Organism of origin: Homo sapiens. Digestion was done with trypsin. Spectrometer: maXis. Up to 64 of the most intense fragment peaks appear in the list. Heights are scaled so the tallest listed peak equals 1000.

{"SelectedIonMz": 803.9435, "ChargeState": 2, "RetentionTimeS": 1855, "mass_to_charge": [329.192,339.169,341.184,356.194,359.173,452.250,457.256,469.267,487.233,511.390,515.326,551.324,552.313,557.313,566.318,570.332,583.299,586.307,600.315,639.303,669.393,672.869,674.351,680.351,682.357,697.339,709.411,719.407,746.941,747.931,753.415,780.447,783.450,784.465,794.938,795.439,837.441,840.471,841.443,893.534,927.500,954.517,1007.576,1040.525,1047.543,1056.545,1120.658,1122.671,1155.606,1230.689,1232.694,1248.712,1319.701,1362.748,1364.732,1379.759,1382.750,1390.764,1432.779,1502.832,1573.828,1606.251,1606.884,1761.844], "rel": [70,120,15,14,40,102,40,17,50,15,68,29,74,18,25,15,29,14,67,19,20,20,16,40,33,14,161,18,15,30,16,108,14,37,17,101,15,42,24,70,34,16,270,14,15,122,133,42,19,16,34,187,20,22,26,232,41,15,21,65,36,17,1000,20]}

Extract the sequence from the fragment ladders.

The 2+ precursor at m/z 803.9435 corresponds to a neutral mass of 1605.872 Da.

Here is the y series, read from the C-terminus and starting from water plus a proton (19.018):
y(n) 515.326: +496.308 = an unassigned stretch
y(n) 709.411: +194.085 = H(+57.02)
y(n) 780.447: +71.036 = A
y(n) 893.534: +113.087 = L/I
y(n) 1007.576: +114.042 = N
y(n) 1120.658: +113.082 = L/I
y(n) 1248.712: +128.054 = Q
y(n) 1379.759: +131.047 = M
MH+ exceeds the last y ion by 227.12, corresponding to a gap that may be A + R, or L/I + N, or Q + V (this step gives no order)

From the N-terminus, the b series, with one proton (1.007) as its origin:
b(n) 359.173: +358.166 = an unassigned stretch
b(n) 487.233: +128.060 = Q
b(n) 600.315: +113.082 = L/I
b(n) 1319.701: +719.386 = an unassigned stretch
b(n) 1432.779: +113.078 = L/I
From the last b ion up to MH+ less water: 156.09 = R

Joining the ladders at b 1319.701 and y 515.326: 227.14 = a gap that may be A + R, or L/I + N, or Q + V (this step gives no order)

What the steps support is [gap 227.12]MQLNLAH(+57.02)[gap 227.14]LR; they leave the rest open. Each L may be isoleucine.

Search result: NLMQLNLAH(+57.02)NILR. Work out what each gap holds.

NL accounts for the 227.12 gap (calc. 227.127).
NI accounts for the 227.14 gap (calc. 227.127).
Calculated mass 1605.877 Da; observed 1605.872 Da.

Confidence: 0.90
Matched peaks: int(QLN) (356.194) | b3 (359.173) | b4 (487.233) | y4 (515.326) | y9-NH3²⁺ (552.313) | b5-NH3 (583.299) | b5 (600.315) | b6-NH3 (697.339) | y5 (709.411) | y6 (780.447) | precursor-H2O²⁺ (794.938) | precursor-NH3²⁺ (795.439) | y7 (893.534) | y8 (1007.576) | y9 (1120.658) | y10 (1248.712) | b11 (1319.701) | y11-NH3 (1362.748) | y11 (1379.759) | b12 (1432.779) | precursor (1606.884)